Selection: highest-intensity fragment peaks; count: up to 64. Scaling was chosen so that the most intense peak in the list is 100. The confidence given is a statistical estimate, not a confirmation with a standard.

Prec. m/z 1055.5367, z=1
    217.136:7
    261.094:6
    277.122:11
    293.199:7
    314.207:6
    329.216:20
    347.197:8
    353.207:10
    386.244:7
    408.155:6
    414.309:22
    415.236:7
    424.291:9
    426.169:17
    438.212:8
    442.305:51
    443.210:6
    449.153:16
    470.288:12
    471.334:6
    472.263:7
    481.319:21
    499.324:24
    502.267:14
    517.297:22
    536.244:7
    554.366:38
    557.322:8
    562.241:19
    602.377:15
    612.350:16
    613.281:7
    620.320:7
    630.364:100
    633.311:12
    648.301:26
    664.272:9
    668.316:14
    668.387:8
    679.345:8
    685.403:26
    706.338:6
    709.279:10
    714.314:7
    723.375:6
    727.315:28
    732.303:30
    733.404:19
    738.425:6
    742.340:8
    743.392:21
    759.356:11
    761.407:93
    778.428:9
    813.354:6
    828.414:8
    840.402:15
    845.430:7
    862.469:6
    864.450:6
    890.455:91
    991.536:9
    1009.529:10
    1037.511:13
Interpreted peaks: 426.169 y3 | 727.315 y6 | 840.402 y7 | 329.216 b3 | 442.305 b4 | 499.324 b5 | 630.364 b6 | 761.407 b7 | 890.455 b8 | 277.122 y2-H2O | 408.155 y3-H2O | 424.291 b4-H2O | 481.319 b5-H2O | 612.350 b6-H2O | 743.392 b7-H2O | 414.309 a4 | 471.334 a5 | 602.377 a6 | 733.404 a7 | 1037.511 p-H2O | 261.094 int(ME) | 314.207 int(SII) | 415.236 int(IIGM) | 449.153 int(GMME)
Likeliest peptide: KSIIGMMEF
P(correct): 99%
Could also be: nothing close
Monoisotopic mass: 1054.5191 Da; Error: +9.8 ppm; Matched intensity: 59%; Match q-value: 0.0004; Precursor neutral mass: 1054.529 Da; Residues the ladder does not order: K1-S2

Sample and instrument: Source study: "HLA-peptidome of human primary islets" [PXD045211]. Species sampled: Homo sapiens. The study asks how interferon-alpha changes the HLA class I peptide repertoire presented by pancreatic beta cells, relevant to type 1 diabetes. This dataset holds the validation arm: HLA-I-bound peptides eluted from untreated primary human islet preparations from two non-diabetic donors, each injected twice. Islets lysed by bead beating in IGEPAL buffer; HLA-I complexes immunoprecipitated with W6/32 beads, peptides acid-eluted, 5 kDa filtered, C18 cleaned; nanoElute Aurora C18 60 min gradient on timsTOF SCP, DDA-PASEF. No digest: the peptides were measured without adding a protease. Spectrometer: timsTOF SCP.